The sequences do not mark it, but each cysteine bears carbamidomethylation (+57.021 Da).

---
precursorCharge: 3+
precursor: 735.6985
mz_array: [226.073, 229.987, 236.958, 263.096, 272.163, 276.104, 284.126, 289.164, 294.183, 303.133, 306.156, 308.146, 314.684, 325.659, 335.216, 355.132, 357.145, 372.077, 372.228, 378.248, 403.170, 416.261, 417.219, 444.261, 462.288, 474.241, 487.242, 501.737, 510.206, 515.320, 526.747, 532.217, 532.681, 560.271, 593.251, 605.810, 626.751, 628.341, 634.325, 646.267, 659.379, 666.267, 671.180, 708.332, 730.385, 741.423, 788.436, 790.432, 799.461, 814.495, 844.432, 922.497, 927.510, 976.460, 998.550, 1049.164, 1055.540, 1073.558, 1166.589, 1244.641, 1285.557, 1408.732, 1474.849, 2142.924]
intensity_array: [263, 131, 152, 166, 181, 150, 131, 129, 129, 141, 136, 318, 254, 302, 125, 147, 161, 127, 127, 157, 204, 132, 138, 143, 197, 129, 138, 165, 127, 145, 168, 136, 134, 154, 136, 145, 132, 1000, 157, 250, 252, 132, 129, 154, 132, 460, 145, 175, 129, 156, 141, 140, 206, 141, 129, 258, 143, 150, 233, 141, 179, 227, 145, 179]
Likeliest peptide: CTLTLSGLSNCAWIPQEVR
Estimated confidence: 0.60
Lower-ranked matches: anything else, probability 0.40
Precursor neutral mass: 2204.074 Da
Peak assignments: 628.34 -> y5, 741.42 -> y6 +I, 927.51 -> y7 +W, 998.55 -> y8 +A, 306.16 -> y5-NH3 2+

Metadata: Material from Saccharomyces cerevisiae was analysed. Digestion: trypsin. The mass spectrometer was impact II. Charge deconvolution was applied to those fragments whose charge was readable.